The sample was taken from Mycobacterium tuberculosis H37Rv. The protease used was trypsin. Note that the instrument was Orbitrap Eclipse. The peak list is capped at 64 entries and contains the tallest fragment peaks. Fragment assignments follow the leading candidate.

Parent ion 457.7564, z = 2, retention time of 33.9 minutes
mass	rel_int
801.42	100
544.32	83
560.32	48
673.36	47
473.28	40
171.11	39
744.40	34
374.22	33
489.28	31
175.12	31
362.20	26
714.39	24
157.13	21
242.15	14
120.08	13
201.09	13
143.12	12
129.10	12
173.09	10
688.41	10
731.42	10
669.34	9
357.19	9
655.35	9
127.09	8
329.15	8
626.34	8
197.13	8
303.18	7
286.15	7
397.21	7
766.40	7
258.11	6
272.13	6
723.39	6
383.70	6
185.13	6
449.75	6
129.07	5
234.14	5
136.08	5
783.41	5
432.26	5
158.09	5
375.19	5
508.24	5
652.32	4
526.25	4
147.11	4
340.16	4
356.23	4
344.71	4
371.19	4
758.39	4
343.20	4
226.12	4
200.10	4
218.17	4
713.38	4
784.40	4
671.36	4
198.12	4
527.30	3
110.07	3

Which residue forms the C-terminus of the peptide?
Residue: arginine (R).

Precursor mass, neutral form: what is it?
The expression (m/z − 1.00728) × 2 evaluates to 913.498 Da.

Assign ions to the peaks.
| m/z | ion |
|---|---|
| 129.07 | int. GA |
| 143.12 | a2+ |
| 158.09 | y1-NH3+ |
| 171.11 | b2+ |
| 173.09 | int. AE-CO |
| 175.12 | y1+ |
| 200.10 | int. AQ |
| 201.09 | int. AE |
| 242.15 | b3+ |
| 258.11 | int. GAE |
| 272.13 | int. AEA |
| 286.15 | y2-NH3+ |
| 303.18 | y2+ |
| 329.15 | int. GAEA |
| 343.20 | a4+ |
| 357.19 | y3-NH3+ |
| 371.19 | b4+ |
| 374.22 | y3+ |
| 473.28 | y4+ |
| 527.30 | y5-NH3+ |
| 544.32 | y5+ |
| 655.35 | y6-H2O+ |
| 673.36 | y6+ |
| 744.40 | y7+ |
| 783.41 | y8-H2O+ |
| 784.40 | y8-NH3+ |
| 801.42 | y8+ |

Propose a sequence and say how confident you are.
- LGAEAVAQR: 0.99

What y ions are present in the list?
y1, y2, y3, y4, y5, y6, y7 and y8.

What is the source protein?
ESX-1 secretion-associated protein EspL (espL, P9WJB9), residues 68 to 76.

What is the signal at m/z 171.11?
m/z 171.11 represents b2+, namely the first 2 residues (LG), charge 1+.

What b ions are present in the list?
b2, b3 and b4.